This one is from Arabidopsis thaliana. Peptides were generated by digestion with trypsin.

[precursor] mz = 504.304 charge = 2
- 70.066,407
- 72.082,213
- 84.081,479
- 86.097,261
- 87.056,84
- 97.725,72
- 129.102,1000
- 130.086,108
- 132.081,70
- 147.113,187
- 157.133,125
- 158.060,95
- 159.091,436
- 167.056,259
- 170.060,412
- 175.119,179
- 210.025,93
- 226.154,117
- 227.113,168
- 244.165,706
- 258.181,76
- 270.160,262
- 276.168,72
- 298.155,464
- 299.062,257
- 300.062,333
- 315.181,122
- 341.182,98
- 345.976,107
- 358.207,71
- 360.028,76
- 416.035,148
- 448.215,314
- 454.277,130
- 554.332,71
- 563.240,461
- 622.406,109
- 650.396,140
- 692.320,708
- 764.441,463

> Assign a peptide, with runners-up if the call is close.
SRPLPVNPK (99%)

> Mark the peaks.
[(70.07, "imm. P"), (72.08, "imm. V"), (84.08, "imm. K-17"), (86.10, "imm. L/I"), (87.06, "imm. N"), (129.10, "y1-18"), (130.09, "y1-17"), (147.11, "y1"), (226.15, "y2-18"), (227.11, "b2-17"), (244.17, "y2"), (276.17, "b5^2"), (341.18, "y3-17"), (358.21, "y3"), (454.28, "b4"), (554.33, "y5"), (622.41, "a6"), (650.40, "b6"), (764.44, "b7")]

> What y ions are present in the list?
y1, y2, y3 and y5.

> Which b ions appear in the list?
b4, b5, b6 and b7.